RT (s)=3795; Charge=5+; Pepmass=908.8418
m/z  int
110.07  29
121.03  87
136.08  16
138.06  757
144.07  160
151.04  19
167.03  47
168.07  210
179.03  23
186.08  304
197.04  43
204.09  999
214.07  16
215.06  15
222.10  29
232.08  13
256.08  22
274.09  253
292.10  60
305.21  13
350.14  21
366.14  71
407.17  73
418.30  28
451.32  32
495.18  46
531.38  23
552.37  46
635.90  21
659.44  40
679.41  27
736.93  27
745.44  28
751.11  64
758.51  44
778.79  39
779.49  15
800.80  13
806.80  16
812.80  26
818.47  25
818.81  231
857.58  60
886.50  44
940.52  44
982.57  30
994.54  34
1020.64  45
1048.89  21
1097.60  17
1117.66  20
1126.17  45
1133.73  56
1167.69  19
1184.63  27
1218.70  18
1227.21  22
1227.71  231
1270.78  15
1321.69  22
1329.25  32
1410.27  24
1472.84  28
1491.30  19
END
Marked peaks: no assignments
Plausible peptides: no reliable match
Measured neutral mass: 4539.173 Da

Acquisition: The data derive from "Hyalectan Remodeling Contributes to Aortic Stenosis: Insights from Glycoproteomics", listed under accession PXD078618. Source species: Homo sapiens. Conditions of this sample: material: aortic valve leaflet; extract: guanidine HCl extract, glycopeptide enriched (HILIC-Z); multiplexed groups: control valve, noncalcified and calcified regions of diseased valve, pooled reference. Proteins were cut into peptides with trypsin. Spectra were recorded on Orbitrap Ascend using HCD fragmentation.